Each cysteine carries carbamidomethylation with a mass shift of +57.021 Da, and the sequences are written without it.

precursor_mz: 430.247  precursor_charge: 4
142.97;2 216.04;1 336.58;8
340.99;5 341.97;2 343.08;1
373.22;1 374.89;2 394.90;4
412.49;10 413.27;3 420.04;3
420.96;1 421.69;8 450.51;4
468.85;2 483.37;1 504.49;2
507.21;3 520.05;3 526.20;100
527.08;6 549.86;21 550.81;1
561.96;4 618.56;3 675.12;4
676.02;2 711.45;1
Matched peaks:
504.49 → y9++
561.96 → y10++
618.56 → y11++
412.49 → y11+++
675.12 → y12++
450.51 → y12+++
507.21 → y13+++
526.20 → y14+++
549.86 → y15+++
336.58 → y9+++ or y6++
Matches:
1. AAGK(ac)LLDAHKGQLPTR (0.90)
2. (ac)-AAGKLLDAHKGQLPTR (0.05)
Positional isomers that this scan does not fully resolve.
Formula: C75H128N24O22
Calculated mass: 1716.9635 Da
Bond coverage: 7 of 15
Neutral mass: 1716.959 Da
Stretches of unproven order: A8-R16

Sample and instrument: The digestion used trypsin. MS instrument: LTQ Orbitrap Elite | fragmentation: CID. Expect fragment mass errors of up to 0.5 m/z.